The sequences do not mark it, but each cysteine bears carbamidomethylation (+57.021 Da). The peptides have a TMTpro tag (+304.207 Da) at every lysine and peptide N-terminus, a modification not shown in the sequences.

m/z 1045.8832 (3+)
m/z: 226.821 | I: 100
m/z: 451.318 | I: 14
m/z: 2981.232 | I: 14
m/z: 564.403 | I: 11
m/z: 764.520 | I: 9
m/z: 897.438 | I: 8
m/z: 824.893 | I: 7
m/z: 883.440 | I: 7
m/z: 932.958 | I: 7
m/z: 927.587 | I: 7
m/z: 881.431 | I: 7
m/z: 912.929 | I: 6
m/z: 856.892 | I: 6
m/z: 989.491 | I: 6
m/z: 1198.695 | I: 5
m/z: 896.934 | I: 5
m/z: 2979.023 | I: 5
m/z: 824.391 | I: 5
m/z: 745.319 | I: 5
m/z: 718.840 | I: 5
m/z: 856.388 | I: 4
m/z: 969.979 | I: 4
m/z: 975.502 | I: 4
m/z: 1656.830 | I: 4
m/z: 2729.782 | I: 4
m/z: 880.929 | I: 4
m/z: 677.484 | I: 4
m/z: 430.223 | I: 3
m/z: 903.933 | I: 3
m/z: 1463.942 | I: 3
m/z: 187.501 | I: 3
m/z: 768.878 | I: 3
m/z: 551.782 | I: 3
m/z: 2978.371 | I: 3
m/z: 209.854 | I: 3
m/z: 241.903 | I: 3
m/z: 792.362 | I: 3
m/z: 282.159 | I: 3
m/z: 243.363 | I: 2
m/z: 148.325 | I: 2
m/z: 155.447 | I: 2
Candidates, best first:
1. M[+15.9949]VHNGIEYGDM[+15.9949]QLIAEAYSLLK | 99%
Molecular formula: C127[13C]14H225N29[15N]4O42S2
Precursor mass error: +0.0 ppm
Matched intensity: 26%
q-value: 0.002
Stretches of unproven order: M1-G5, I6-D10, A15-A17
Fragment ions:
430.223 → b5++
451.318 → y1+
564.403 → y2+
677.484 → y3+
718.840 → b10++
764.520 → y4+
792.362 → b11++
856.388 → b12++
856.892 → b12++ M+1
903.933 → b13-H2O++
912.929 → b13++
927.587 → y5+
1198.695 → y8+

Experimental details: Digest: trypsin. The spectra were recorded on Orbitrap Fusion Lumos.